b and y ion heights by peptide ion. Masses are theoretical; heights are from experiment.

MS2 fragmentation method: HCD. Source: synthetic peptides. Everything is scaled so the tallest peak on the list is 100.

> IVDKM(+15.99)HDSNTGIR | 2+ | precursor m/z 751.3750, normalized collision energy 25
175.1190 16 y1+
213.1598 8 b2+
456.2816 22 b4+
587.7853 100 y10++
603.3171 17 b5+
645.2988 95 y11++
647.3471 63 y6+
694.8330 22 y12++
740.3760 11 b6+
762.3741 20 y7+
855.4029 46 b7+
899.4330 56 y8+
1046.4684 43 y9+
1289.5903 20 y11+
1327.6311 17 b12+

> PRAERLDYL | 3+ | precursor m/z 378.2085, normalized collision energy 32
132.1019 5 y1+
227.6241 1 b4++
254.1611 2 b2+
295.1652 1 y2+
305.6746 7 b5++
362.2166 2 b6++
419.7301 100 b7++
454.2408 1 b4+
501.2618 2 b8++
610.3420 1 b5+
723.4260 1 b6+

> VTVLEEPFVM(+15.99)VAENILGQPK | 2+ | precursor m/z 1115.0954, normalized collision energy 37
147.1128 14 y1+
201.1234 50 b2+
244.1656 100 y2+
300.1918 45 b3+
372.2242 5 y3+
413.2758 16 b4+
429.2456 45 y4+
542.3184 43 b5+
542.3297 43 y5+
671.3610 3 b6+
769.4567 22 y7+
898.4993 19 y8+
969.5364 25 y9+
1068.6047 14 y10+
1215.6401 8 y11+
1558.8298 5 y14+

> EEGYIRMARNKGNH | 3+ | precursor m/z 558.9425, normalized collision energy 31
156.0768 73 y1+
259.0925 5 b2+
270.1197 3 y2+
327.1411 4 y3+
455.2361 2 y4+
553.7742 4 b9++
569.2791 2 y5+
598.8251 5 y10++
610.7957 3 b10++
674.8431 8 b11++
680.3568 2 y11++
703.3539 6 b12++
708.8675 41 y12++
760.3754 100 b13++
773.3888 17 y13++

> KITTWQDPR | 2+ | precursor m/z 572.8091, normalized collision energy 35
175.1190 8 y1+
242.1863 2 b2+
272.1717 100 y2+
343.2340 2 b3+
351.1719 1 y5++
387.1987 1 y3+
444.2816 1 b4+
515.2573 1 y4+
630.3610 1 b5+
701.3365 3 y5+
758.4196 1 b6+
802.3842 4 y6+
873.4465 9 b7+
903.4319 15 y7+
1016.5160 4 y8+

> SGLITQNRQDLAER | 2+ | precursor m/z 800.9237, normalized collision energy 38
145.0608 2 b2+
175.1190 91 y1+
258.1448 74 b3+
304.1616 8 y2+
371.2289 10 b4+
375.1987 10 y3+
444.2383 4 y7++
472.2766 7 b5+
488.2827 100 y4+
565.2891 4 y9++
603.3097 9 y5+
615.8129 8 y10++
731.3682 16 y6+
757.4077 5 y13++
870.4792 12 b8+
1113.5647 79 b10+
1226.6488 6 b11+
1297.6859 9 b12+
1426.7285 20 b13+

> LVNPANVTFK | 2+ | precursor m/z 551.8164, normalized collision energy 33
147.1128 9 y1+
213.1598 51 b2+
294.1812 9 y2+
327.2027 13 b3+
388.7187 43 y7++
395.2289 24 y3+
445.7402 6 y8++
494.2973 10 y4+
495.2926 2 b5+
608.3402 20 y5+
609.3355 4 b6+
679.3774 19 y6+
776.4301 100 y7+
890.4730 77 y8+
989.5414 6 y9+

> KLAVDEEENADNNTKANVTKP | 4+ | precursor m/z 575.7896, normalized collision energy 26
116.0706 23 y1+
242.1863 9 b2+
244.1656 10 y2+
313.2234 18 b3+
328.6843 5 b6++
345.2133 8 y3+
393.2056 6 b7++
412.2918 46 b4+
424.8896 6 y12+++
429.7558 8 y8++
444.2816 5 y4+
457.7269 6 b8++
462.9039 10 y13+++
486.7773 11 y9++
505.9181 4 y14+++
514.7484 7 b9++
527.3188 48 b5+
543.7988 37 y10++
548.9323 3 y15+++
550.2669 8 b10++
601.3122 92 y11++
629.3617 9 y6+
636.8307 78 y12++
656.3614 68 b6+
686.3309 4 b19+++
693.8522 100 y13++
758.3735 34 y14++
785.4039 60 b7+
822.8948 6 y15++
914.4465 25 b8+
1028.4895 6 b9+
1086.5244 4 y20++